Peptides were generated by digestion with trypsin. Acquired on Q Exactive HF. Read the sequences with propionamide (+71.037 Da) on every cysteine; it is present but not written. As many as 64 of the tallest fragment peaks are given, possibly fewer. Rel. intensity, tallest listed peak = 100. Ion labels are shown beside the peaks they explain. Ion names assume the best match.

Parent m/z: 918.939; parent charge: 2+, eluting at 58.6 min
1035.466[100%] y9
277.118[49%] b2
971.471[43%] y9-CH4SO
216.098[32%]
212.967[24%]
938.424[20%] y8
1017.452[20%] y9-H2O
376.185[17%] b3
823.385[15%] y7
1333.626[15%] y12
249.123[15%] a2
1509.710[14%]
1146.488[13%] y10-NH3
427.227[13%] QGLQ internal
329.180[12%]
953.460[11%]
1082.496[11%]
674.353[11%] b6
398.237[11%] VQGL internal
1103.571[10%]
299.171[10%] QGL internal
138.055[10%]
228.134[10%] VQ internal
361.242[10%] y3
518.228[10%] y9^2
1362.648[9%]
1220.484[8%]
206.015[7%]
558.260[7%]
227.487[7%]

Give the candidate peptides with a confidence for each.
FEVQGLQPN[Deamidated]GEEM[Oxidation]TLK
Conf.: near certain